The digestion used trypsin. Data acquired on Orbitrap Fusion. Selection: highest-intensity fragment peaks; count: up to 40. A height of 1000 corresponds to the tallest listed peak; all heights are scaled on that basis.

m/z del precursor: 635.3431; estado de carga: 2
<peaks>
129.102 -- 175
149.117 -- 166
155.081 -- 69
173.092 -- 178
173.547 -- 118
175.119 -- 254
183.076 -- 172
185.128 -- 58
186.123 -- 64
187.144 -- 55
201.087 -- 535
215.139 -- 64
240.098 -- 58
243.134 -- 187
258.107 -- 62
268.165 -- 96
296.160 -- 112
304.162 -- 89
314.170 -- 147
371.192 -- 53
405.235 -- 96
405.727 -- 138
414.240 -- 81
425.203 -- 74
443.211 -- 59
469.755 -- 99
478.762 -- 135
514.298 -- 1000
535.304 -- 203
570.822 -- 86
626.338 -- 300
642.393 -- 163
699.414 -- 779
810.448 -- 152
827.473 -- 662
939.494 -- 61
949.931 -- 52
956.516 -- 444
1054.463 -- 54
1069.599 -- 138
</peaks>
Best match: EALEQGKPIER, probability 99%
Chemical formula: C54H92N16O19; Error: -0.6 ppm; Intensity explained: 90%; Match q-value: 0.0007; Measured neutral mass: 1268.672 Da
Fragment ions: {"173.092": "a2", "175.119": "y1", "183.076": "b2-H2O", "185.128": "internal AL", "186.123": "internal GK", "201.087": "b2", "215.139": "internal LE-CO", "240.098": "internal EQ-H2O", "243.134": "internal LE", "258.107": "internal EQ", "296.160": "b3-H2O", "304.162": "y2", "314.170": "b3", "371.192": "internal LEQ", "405.235": "y7-H2O²⁺", "405.727": "y7-NH3²⁺", "414.240": "y7²⁺", "425.203": "b4-H2O", "443.211": "b4", "469.755": "y8-H2O²⁺", "478.762": "y8²⁺", "514.298": "y4", "535.304": "y9²⁺", "570.822": "y10²⁺", "626.338": "prec-H2O²⁺", "642.393": "y5", "699.414": "y6", "810.448": "y7-NH3", "827.473": "y7", "939.494": "y8-NH3", "956.516": "y8", "1069.599": "y9"}